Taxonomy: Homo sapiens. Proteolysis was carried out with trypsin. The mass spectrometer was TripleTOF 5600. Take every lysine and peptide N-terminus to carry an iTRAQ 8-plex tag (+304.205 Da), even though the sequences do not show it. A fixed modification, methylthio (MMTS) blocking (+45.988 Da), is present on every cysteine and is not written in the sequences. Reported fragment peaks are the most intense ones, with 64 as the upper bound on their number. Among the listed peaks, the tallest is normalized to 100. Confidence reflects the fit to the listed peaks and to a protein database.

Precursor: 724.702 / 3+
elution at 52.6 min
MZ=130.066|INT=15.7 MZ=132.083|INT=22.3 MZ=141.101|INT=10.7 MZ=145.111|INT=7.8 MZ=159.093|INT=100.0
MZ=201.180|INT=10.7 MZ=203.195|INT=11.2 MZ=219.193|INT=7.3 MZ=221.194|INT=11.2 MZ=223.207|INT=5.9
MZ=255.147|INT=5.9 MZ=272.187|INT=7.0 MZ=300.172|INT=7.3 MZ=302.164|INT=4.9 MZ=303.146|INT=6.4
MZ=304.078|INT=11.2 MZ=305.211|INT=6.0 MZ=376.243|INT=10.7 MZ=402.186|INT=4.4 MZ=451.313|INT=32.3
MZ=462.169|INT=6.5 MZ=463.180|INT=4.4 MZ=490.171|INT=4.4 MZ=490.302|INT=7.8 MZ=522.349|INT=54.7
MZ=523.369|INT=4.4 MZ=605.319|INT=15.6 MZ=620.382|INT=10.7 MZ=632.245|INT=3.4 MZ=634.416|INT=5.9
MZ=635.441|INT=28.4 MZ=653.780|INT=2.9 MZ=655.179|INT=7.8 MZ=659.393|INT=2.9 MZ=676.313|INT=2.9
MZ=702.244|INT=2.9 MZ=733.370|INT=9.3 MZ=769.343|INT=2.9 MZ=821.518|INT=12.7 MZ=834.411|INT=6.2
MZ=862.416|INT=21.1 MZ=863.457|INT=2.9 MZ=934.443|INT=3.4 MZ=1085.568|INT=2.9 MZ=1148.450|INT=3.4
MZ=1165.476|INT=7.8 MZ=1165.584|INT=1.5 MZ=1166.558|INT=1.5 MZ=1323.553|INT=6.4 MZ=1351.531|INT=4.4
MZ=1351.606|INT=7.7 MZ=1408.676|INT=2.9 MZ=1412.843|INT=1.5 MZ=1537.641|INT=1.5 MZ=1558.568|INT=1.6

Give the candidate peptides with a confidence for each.
  ANDQEPCGWWLAK (prob. 99%)

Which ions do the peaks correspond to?
451.313 = y1, 522.349 = y2, 635.441 = y3, 821.518 = y4, 376.243 = b1, 490.302 = b2, 605.319 = b3, 733.370 = b4, 862.416 = b5, 1165.476 = b8, 1537.641 = b10, 1148.450 = b8-NH3, 304.078 = internal PCG, 159.093 = imm W, 305.211 = whole tag

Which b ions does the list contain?
b1, b2, b3, b4, b5, b8 and b10.

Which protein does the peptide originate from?
RNA-binding protein FXR1 (FXR1, P51114), residues 71 to 83.

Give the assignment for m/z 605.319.
m/z 605.319 corresponds to b3, i.e. the first 3 residues (AND), charge 1+.

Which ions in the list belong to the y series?
y1, y2, y3 and y4.